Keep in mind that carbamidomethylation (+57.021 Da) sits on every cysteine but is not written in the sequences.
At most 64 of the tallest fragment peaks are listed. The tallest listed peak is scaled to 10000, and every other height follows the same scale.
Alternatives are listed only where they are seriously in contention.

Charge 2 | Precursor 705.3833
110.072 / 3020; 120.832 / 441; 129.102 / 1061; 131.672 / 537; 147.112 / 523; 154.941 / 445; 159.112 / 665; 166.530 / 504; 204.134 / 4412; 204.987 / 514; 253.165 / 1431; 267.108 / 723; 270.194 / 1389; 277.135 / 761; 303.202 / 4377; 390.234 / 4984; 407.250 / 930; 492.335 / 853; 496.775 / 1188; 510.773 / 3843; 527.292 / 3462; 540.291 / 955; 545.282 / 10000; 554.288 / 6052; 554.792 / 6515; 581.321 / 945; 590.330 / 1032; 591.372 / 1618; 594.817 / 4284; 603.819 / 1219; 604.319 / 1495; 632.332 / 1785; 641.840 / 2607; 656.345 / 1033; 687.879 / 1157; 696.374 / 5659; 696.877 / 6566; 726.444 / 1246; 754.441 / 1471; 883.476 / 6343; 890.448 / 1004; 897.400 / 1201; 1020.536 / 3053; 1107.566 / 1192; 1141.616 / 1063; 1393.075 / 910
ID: IRHLAYEHSVGK (confident)
PTMs: none
Elemental formula: C63H100N20O17
Calculated mass: 1408.7575 Da
Mass error: -3.9 ppm
Explained intensity: 83%
Bonds covered: 9 of 11
From protein: Perilipin-5 (PLIN5, Q00G26)
Neutral mass: 1408.752 Da
Peak identities: imm(H) at 110.072; y1-H2O at 129.102; y1 at 147.112; y2 at 204.134; b2-NH3 at 253.165; int EH at 267.108; b2 at 270.194; y3 at 303.202; y4 at 390.234; b3 at 407.250; b8^2 at 510.773; y5 at 527.292; b9-H2O^2 at 545.282; b9^2 at 554.288; b9^2 isotope at 554.792; b5 at 591.372; b10-H2O^2 at 594.817; b10^2 at 603.819; b10^2 isotope at 604.319; b11^2 at 632.332; precursor-H2O^2 at 696.374; precursor-NH3^2 at 696.877; a6 at 726.444; b6 at 754.441; b7 at 883.476; b8 at 1020.536; b9 at 1107.566

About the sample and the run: The sample derives from Homo sapiens. Proteins were proteolysed with trypsin. The fragments were produced by HCD.